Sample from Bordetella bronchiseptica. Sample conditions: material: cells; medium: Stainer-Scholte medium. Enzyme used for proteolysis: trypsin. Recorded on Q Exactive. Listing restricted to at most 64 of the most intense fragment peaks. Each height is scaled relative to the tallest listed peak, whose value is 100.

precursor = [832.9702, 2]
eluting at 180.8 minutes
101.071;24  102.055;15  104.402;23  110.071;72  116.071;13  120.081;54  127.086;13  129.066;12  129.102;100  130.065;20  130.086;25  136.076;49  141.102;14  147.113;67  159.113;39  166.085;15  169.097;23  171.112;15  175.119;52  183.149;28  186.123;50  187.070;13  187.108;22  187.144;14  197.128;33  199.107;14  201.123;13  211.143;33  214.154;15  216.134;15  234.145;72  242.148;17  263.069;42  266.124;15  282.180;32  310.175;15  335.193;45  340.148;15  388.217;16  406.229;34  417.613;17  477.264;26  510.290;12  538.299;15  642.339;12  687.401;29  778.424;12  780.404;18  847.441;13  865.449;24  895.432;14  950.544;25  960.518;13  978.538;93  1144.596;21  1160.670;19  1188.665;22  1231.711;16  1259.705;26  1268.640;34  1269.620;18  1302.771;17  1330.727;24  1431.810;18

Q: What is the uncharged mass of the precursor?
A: (m/z − 1.00728) × 2 = 1663.926 Da.

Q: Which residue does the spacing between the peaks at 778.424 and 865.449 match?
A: The spacing comes out at 87.025. That corresponds to serine (S), residue mass 87.032.

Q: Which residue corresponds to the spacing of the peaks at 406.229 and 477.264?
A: The match is alanine (A): gap 71.035, residue mass 71.037.

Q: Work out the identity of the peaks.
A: E immonium = 102.06, F immonium = 120.08, y1-H2O = 129.10, y1-NH3 = 130.09, y1 = 147.11, y2-H2O = 216.13, y2 = 234.15, int. PLA = 282.18, y3 = 335.19, y4-H2O = 388.22, y4 = 406.23, y5 = 477.26, b9^2 = 538.30, y7 = 687.40, b6 = 778.42, b7-H2O = 847.44, b7 = 865.45, a8 = 950.54, b8-H2O = 960.52, b8 = 978.54, b10 = 1188.67, a11 = 1231.71, b11 = 1259.71, b13 = 1431.81

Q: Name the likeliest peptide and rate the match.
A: RVFFVESLPLAATSK (high)

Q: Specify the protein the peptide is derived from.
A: AMP-binding enzyme (L490_0926, A0ABR4RGJ8), residues 468 to 482.

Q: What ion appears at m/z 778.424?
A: The ion at m/z 778.424 is b6, corresponding to the first 6 residues (RVFFVE), charge 1+.

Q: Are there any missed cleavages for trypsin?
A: It contains 1, located after R1.

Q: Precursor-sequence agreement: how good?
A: Error -2.3 ppm vs. calculated m/z 832.9721.